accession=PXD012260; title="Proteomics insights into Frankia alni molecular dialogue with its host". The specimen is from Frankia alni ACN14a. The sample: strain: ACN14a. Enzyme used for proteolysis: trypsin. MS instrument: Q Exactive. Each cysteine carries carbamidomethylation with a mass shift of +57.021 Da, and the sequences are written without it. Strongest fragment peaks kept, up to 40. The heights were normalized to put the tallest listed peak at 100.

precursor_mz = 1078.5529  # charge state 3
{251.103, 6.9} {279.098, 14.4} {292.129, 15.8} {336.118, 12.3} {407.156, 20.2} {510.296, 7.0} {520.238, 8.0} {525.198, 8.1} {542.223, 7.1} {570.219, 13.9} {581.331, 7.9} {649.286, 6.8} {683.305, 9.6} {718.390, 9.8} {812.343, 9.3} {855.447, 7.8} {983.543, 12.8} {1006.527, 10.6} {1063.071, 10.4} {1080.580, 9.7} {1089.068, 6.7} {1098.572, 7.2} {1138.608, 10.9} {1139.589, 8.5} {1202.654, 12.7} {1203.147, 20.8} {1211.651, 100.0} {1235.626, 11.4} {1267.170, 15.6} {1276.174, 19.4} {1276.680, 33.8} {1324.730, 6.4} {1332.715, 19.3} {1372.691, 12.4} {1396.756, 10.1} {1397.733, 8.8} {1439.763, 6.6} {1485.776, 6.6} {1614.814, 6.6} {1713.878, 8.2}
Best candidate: YDYGALEPSIIGQIVELHHDKHHATYVK
Conf.: very strong, 99%
Formula: C148H221N39O43
Mass error: +2.0 ppm
Cleavages seen: 18 of 27
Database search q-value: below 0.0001
Residues whose order the peaks leave open: Y1-D2, G4-A5, P8-I10, G12-I14, T25-K28
Matched peaks:
mz,ion
251.103,a2
279.098,b2
292.129,int YGA
336.118,int DYG
407.156,int DYGA
510.296,y4
542.223,a5
570.219,b5
581.331,y5
683.305,b6
718.390,y6
812.343,b7
855.447,y7
983.543,y8
1006.527,y17^2
1063.071,y18^2
1098.572,y9
1202.654,y21-H2O^2
1203.147,y21-NH3^2
1211.651,y21^2
1235.626,y10
1267.170,y22-H2O^2
1276.174,y22^2
1276.680,y22^2 isotope
1332.715,y23^2
1372.691,y11
1396.756,y25^2
1485.776,y12
1614.814,y13
1713.878,y14